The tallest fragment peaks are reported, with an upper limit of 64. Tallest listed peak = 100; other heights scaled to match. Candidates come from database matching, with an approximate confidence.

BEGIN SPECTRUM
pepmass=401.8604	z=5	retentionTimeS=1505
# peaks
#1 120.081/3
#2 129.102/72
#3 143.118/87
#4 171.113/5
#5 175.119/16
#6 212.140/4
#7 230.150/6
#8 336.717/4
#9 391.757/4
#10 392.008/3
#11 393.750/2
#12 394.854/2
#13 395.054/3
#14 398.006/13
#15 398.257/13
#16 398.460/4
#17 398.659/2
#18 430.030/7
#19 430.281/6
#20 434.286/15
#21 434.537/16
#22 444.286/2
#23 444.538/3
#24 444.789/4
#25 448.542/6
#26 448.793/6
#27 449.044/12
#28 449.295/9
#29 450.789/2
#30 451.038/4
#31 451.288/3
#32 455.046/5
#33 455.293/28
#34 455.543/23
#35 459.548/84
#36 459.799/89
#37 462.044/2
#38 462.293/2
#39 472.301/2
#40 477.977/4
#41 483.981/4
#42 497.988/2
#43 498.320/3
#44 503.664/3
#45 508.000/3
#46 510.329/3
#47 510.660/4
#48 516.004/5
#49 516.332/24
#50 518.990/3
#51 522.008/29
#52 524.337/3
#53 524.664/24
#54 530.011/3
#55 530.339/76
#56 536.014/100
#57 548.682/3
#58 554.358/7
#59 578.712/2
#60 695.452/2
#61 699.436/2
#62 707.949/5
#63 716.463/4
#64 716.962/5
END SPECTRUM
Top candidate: GITKPAIRRLARRGGVKR
Confidence: 90%
Close rivals: none
Mods: none
Molecular formula: C86H161N35O20
Theoretical neutral mass: 2004.2657 Da
Explained intensity: 27%
Bonds covered: 6 of 17
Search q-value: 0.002
Organism: Homo sapiens
Order taken from the database: G1-I2, A6-R12, R13-K17
Peaks accounted for:
536.01: y14+++
143.12: a2
175.12: y1
398.26: p-H2O^5
171.11: b2
336.72: y6++
398.46: p-NH3^5
498.32: y9-NH3++
503.66: y13+++
398.66: p-NH3^5 iso1
578.71: y15+++

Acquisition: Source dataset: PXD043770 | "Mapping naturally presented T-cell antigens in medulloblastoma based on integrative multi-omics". Organism(s): Homo sapiens. Recorded for this sample: material: brain tumor tissue; clinical group: medulloblastoma; extract: HLA class II immunoprecipitation (Tü39 and L243). Sample preparation did not include digestion with a protease. Acquired on Orbitrap Fusion Lumos with HCD.